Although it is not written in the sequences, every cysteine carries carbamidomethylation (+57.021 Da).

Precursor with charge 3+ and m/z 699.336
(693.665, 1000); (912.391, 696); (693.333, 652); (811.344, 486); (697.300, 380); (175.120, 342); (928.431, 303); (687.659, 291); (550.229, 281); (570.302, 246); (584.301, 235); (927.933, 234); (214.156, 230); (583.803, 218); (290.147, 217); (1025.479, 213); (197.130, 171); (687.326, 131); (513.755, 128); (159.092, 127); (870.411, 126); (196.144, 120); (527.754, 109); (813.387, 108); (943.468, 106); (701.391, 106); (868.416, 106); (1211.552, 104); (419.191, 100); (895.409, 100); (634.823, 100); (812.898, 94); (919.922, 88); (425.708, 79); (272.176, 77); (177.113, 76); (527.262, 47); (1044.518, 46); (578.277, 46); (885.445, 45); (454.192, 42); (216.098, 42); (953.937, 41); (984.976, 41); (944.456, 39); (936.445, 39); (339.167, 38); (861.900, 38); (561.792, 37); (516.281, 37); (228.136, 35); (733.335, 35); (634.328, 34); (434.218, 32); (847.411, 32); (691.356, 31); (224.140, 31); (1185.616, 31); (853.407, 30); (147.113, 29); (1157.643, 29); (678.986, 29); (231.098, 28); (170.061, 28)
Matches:
* QIDDRKEWLTNFMEDR 99%
Mods: none | Chemical formula: C90H138N26O30S | Intensity explained: 74% | Bonds covered: 12 of 15 | Protein: DNA topoisomerase 2-alpha (TOP2A, P11388) | Position in protein: 657-672 | Organism: Homo sapiens | Residues the ladder does not order: Q1-I2, R5-E7
Marked peaks: imm. W (159.092), y1 (175.120), a2 (214.156), int(TN) (216.098), b2-H2O (224.140), y2 (290.147), b3-H2O (339.167), y3 (419.191), b7-H2O²⁺ (434.218), b4-H2O (454.192), b8-H2O²⁺ (527.262), b8-NH3²⁺ (527.754), y4 (550.229), b9-H2O²⁺ (583.803), b9-NH3²⁺ (584.301), b10-H2O²⁺ (634.328), b10-NH3²⁺ (634.823), b11-H2O²⁺ (691.356), p-H2O³⁺ (693.333), p-NH3³⁺ (693.665), y5 (697.300), y6 (811.344), y12²⁺ (812.898), y13-NH3²⁺ (861.900), b7-NH3 (868.416), y13²⁺ (870.411), b7 (885.445), b14-NH3²⁺ (895.409), y7 (912.391), y14²⁺ (927.933), y14²⁺+i (928.431), y8 (1025.479), y9 (1211.552)

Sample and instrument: The biological source of the sample is Homo sapiens. Conditions of this sample: treatment: SP1 motif DNA; method: label-free; reduction/alkylation: DTT and iodoacetamide. The protease here was trypsin. Fragmentation method: HCD.